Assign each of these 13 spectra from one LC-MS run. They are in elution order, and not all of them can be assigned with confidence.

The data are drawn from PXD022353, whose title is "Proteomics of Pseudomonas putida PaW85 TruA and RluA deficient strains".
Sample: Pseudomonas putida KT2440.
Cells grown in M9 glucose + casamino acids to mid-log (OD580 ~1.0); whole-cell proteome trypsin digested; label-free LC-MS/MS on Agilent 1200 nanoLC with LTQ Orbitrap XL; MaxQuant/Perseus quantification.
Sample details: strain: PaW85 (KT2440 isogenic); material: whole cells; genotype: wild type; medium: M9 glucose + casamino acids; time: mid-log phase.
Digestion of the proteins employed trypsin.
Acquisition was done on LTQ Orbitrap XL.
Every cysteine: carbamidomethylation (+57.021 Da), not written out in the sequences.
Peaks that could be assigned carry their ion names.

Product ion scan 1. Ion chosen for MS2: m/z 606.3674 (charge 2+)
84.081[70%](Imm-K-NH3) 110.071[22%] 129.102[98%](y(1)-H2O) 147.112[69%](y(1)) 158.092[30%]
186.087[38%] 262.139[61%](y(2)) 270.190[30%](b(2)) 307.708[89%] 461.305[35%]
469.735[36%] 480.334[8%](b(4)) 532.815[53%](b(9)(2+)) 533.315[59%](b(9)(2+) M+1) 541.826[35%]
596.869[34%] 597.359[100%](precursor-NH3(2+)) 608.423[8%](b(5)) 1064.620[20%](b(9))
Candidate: RIPLKQNVDK selected as M+1
Assignment confidence: 99%
Calculated monoisotopic mass: 1209.7194 Da
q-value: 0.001
Organism: Pseudomonas putida
Precursor neutral mass: 1210.720 Da (M+1 peak)
Order not fixed by the main ion series: R1-I2, P3-L4, Q6-V8

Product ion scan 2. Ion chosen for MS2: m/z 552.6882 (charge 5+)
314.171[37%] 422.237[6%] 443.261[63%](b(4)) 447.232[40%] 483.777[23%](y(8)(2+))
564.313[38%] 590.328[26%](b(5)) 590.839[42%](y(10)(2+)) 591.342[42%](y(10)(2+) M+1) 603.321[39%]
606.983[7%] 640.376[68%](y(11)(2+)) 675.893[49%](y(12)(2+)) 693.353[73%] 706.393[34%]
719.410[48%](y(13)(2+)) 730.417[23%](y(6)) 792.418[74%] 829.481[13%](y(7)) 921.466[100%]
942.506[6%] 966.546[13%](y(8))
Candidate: KSQVFSTADDNQSAVTIHVLQGERK selected as M+1
Assignment confidence: 85%
Alternatives: other 15%
Calculated monoisotopic mass: 2757.4046 Da
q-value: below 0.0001
Organism: Pseudomonas putida
Precursor neutral mass: 2758.405 Da (M+1 peak)
Order not fixed by the main ion series: K1-V4, S6-Q12, T16-I17, L20-K25

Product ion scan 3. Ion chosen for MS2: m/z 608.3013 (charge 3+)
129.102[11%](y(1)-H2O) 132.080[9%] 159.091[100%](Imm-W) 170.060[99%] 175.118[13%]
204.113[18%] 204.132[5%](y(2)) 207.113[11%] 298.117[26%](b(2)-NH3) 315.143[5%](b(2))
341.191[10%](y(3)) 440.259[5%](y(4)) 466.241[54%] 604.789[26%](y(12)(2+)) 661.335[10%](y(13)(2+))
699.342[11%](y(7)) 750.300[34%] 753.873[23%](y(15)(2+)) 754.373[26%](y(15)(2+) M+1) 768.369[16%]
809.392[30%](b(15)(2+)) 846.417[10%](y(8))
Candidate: WQANLGPAHFGSDVHGK selected as M+2
Assignment confidence: 99%
Calculated monoisotopic mass: 1819.8754 Da
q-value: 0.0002
Organism: Pseudomonas putida
Precursor neutral mass: 1821.882 Da (M+2 peak)
Order not fixed by the main ion series: W1-Q2, A3-N4, G6-H9, G11-D13, G16-K17

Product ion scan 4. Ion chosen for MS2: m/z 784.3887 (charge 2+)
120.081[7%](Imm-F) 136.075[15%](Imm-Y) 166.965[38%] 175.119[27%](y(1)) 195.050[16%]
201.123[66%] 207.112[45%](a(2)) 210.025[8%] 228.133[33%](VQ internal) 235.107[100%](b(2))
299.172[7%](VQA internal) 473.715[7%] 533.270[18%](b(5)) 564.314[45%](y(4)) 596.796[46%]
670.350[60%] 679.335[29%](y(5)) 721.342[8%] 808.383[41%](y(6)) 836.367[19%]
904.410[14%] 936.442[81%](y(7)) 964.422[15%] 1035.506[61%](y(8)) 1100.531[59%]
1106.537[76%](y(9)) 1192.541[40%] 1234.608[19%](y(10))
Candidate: AYVQAVQEN[Deamidated]EIFR
Assignment confidence: 99%
Calculated monoisotopic mass: 1566.7678 Da
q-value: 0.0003
Organism: Pseudomonas putida
Precursor neutral mass: 1566.763 Da
Order not fixed by the main ion series: A1-Y2, E10-F12

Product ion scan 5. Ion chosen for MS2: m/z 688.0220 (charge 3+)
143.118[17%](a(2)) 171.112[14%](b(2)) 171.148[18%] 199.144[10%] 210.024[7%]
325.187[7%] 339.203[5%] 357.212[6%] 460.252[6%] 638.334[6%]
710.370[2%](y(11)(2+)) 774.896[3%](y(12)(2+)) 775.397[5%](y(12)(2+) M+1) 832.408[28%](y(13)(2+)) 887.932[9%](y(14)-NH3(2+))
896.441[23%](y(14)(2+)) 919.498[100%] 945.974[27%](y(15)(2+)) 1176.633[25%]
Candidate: AVVQDEAWREQQLYLGR selected as M+1
Assignment confidence: 90%
Calculated monoisotopic mass: 2060.0439 Da
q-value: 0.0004
Organism: Pseudomonas putida
Precursor neutral mass: 2061.044 Da (M+1 peak)
Order not fixed by the main ion series: A1-V2, A7-R17

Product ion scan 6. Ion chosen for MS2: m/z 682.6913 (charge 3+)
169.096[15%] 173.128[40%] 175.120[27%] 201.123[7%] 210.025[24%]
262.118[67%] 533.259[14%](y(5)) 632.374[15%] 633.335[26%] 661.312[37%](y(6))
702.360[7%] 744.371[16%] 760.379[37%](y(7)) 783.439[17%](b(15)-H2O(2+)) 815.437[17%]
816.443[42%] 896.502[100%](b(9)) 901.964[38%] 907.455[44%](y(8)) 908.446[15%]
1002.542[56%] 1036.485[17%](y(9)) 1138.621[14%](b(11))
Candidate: LLDRGVAGNIEFVQADAEK selected as M+1
Assignment confidence: 90%
Calculated monoisotopic mass: 2044.0589 Da
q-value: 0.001
Organism: Pseudomonas putida
Precursor neutral mass: 2045.052 Da (M+1 peak)
Order not fixed by the main ion series: L1-N9, A15-K19

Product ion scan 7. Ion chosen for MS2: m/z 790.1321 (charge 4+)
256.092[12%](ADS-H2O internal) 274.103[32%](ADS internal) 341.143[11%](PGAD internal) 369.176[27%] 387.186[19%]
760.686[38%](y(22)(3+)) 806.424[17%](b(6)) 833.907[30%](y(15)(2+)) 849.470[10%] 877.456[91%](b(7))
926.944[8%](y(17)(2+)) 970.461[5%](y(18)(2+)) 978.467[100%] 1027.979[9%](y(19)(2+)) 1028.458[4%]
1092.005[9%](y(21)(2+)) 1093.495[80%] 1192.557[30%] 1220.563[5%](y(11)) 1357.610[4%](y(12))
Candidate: MLRELYAPGADSGEPIVHAEGEECGLVTR selected as M+1
Assignment confidence: 90%
Calculated monoisotopic mass: 3155.5016 Da
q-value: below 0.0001
Organism: Pseudomonas putida
Precursor neutral mass: 3156.499 Da (M+1 peak)
Order not fixed by the main ion series: M1-Y6, G9-A10, G13-E14, P15-V17, A19-R29

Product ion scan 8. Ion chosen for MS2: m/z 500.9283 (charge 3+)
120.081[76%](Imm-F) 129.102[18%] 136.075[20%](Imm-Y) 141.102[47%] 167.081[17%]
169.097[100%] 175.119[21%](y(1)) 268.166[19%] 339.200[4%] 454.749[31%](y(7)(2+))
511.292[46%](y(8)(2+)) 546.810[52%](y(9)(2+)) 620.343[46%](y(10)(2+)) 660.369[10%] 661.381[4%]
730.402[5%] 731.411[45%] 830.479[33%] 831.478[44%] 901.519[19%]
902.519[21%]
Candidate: EMFAIVDRYLSR selected as M+1
Assignment confidence: 90%
Calculated monoisotopic mass: 1498.7602 Da
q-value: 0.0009
Organism: Pseudomonas putida
Precursor neutral mass: 1499.763 Da (M+1 peak)
Order not fixed by the main ion series: E1-M2, V6-S11

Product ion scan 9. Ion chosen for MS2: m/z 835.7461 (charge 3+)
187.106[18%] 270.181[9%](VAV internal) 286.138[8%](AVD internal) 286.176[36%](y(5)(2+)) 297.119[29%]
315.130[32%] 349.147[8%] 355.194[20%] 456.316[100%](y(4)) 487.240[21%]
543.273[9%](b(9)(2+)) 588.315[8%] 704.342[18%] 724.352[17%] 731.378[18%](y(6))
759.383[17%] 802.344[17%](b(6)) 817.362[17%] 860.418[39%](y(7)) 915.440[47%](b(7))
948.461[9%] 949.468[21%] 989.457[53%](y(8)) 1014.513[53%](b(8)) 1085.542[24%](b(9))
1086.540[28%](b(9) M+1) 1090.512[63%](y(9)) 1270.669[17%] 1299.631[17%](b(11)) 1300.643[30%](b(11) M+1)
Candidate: MQYEHLLVAVDLTEECDPVIK selected as M+3
Assignment confidence: 99%
Calculated monoisotopic mass: 2501.2182 Da
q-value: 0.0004
Organism: Pseudomonas putida
Precursor neutral mass: 2504.216 Da (M+3 peak)
Order not fixed by the main ion series: M1-L6, V10-D11, P18-K21

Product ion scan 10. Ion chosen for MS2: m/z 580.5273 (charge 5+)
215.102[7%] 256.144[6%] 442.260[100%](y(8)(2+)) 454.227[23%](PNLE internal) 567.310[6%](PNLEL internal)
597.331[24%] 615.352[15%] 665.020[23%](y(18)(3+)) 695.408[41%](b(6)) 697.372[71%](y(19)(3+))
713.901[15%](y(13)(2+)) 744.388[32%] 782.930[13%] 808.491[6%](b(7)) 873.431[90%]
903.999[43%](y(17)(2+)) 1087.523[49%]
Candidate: KIPNLELPWGSVHTLITDERLPAAAR selected as M+1
Assignment confidence: 60%
Alternatives: other 40%
Precursor neutral mass: 2897.600 Da (M+1 peak)

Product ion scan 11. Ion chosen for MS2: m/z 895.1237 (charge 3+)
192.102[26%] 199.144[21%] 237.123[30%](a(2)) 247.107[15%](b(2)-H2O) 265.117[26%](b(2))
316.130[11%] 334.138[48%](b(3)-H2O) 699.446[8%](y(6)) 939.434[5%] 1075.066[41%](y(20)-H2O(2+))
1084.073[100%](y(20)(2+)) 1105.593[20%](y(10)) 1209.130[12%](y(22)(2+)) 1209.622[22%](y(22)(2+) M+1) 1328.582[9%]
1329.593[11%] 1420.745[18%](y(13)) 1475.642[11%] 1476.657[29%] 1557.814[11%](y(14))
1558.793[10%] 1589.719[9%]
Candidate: YTSYPTAVQLHSEVGSFDLLNALR selected as M+2
Assignment confidence: 90%
Calculated monoisotopic mass: 2680.3497 Da
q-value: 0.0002
Organism: Pseudomonas putida
Precursor neutral mass: 2682.349 Da (M+2 peak)
Order not fixed by the main ion series: Y1-T2, S3-Y4, P5-L10, S12-V14, G15-D18, L19-R24

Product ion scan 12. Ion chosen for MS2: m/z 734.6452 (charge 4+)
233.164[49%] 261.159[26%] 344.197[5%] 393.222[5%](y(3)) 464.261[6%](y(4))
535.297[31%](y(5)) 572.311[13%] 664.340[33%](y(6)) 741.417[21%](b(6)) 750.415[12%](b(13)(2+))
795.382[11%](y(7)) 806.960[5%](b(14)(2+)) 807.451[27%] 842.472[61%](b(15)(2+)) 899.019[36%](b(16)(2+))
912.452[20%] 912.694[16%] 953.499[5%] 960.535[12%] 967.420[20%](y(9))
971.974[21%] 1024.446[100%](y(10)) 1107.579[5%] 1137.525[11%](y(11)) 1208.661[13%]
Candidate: IDRIKDVPYGQLTLALIGGDMEAAFAR selected as M+2
Assignment confidence: 90%
Calculated monoisotopic mass: 2932.5481 Da
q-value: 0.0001
Organism: Pseudomonas putida
Precursor neutral mass: 2934.552 Da (M+2 peak)
Order not fixed by the main ion series: I1-D6, V7-T13, G19-D20, F25-R27

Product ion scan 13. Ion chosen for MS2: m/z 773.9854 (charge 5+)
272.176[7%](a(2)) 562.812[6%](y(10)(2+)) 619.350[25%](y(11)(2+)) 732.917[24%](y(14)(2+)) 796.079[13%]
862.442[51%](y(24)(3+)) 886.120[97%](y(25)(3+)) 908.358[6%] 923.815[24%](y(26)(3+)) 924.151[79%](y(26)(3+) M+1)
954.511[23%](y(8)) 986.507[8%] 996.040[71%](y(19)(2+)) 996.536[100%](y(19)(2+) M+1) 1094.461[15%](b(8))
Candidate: WLDYNDTWLAAEWAHPSDNLGGILAVADHLSQKR selected as M+3
Assignment confidence: 55%
Alternatives: other 45%
Precursor neutral mass: 3864.891 Da (M+3 peak)